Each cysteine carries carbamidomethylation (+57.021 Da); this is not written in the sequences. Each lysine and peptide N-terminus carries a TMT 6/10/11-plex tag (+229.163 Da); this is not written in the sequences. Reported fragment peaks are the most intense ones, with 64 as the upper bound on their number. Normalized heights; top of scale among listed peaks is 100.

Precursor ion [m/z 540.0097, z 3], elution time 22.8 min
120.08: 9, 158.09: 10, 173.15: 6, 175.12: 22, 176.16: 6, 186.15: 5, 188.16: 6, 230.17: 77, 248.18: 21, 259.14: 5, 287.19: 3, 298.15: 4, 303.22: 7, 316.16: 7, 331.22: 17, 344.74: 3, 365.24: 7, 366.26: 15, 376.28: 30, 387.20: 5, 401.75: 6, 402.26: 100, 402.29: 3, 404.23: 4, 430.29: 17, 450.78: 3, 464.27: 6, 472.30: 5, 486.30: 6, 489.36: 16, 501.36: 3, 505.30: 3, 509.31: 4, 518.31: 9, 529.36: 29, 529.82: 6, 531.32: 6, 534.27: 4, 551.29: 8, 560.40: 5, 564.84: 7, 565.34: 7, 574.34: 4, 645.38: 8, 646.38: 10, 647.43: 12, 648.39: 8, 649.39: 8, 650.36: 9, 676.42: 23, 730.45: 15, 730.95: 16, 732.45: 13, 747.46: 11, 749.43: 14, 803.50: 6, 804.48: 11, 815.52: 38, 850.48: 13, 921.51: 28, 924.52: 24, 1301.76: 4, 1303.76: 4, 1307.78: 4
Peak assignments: y1 (376.28), y2 (489.36), y3 (560.40), y4 (647.43), y6 (815.52), b1 (331.22), b2 2+ (344.74), b3 (803.50), b3 2+ (402.26), b4 2+ (450.78), b5 2+ (486.30), b6 2+ (529.82), b7 2+ (565.34), a1 (303.22), intact tag (230.17)
Rank 1: TKDPASALK (very strong, 99%)
Modified residues: only the fixed ones | Mass error: +0.2 ppm | Intensity explained: 41% | Backbone bonds with an ion: 8 of 8 | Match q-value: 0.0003 | Source protein: Pseudouridylate synthase 7 homolog (Pus7, A0A8I5ZQ13) | Residues: 433-441 | Organism: Rattus norvegicus | Order not shown by the fragments: none
Further peaks fit a co-eluting peptide: TVVFAGTR (2+, m/z 540.32): y1 (175.12), y4 (404.23), b2 (430.29), b3 (529.36), y5 (551.29), y6 (650.36), b4 (676.42), b5 (747.46), y7 (749.43), b6 (804.48)

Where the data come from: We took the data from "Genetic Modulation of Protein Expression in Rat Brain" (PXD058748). Organism: Rattus norvegicus. The sample: material: whole brain. Peptides were produced with trypsin as the protease. Which instrument and fragmentation? Orbitrap Fusion and HCD.